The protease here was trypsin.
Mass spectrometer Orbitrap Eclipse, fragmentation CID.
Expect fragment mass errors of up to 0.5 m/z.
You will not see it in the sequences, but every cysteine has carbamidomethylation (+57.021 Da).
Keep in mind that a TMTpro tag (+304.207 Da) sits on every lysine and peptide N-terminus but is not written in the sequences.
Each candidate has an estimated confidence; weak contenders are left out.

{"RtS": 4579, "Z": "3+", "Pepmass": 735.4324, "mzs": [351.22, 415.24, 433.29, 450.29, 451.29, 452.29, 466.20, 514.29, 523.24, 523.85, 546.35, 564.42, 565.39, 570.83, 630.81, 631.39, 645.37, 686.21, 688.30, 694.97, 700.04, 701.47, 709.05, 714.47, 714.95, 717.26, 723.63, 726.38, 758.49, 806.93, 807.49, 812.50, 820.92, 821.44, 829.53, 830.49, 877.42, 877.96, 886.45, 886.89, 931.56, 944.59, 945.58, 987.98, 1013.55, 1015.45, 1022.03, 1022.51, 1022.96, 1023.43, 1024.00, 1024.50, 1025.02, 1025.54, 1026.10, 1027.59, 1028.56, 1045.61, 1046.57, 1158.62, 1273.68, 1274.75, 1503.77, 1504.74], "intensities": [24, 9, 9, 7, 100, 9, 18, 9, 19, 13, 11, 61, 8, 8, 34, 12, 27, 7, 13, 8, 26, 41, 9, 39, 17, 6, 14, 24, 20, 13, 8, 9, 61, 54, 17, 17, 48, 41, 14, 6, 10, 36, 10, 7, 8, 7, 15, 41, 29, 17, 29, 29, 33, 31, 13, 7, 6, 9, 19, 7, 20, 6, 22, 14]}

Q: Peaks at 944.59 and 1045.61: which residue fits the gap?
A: Between the peaks lies a gap of 101.02, matching threonine (T), for which the residue mass is 101.05.

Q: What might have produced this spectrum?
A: QIVLADTLDTEHIK 99%

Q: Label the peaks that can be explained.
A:
| m/z | ion |
|---|---|
| 351.22 | y3^2 |
| 433.29 | b1 |
| 451.29 | y1 |
| 452.29 | y1 M+1 |
| 466.20 | y5^2 |
| 514.29 | b7-H2O^2 |
| 523.24 | b7^2 |
| 546.35 | b2 |
| 564.42 | y2 |
| 565.39 | y2 M+1 |
| 570.83 | b8-H2O^2 |
| 630.81 | y8^2 |
| 645.37 | b3 |
| 688.30 | y9^2 or b10^2 |
| 701.47 | y3 |
| 714.95 | y10-H2O^2 |
| 758.49 | b4 |
| 820.92 | b12^2 |
| 829.53 | b5 |
| 877.42 | b13^2 |
| 886.45 | y13^2 |
| 931.56 | y5 |
| 944.59 | b6 |
| 945.58 | b6 M+1 |
| 1027.59 | b7-H2O |
| 1045.61 | b7 |
| 1046.57 | y6 |
| 1158.62 | b8 |
| 1273.68 | b9 |
| 1274.75 | b9 M+1 |
| 1503.77 | b11 |
| 1504.74 | b11 M+1 |

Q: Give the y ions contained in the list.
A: y1, y2, y3, y5, y6, y8 and y13.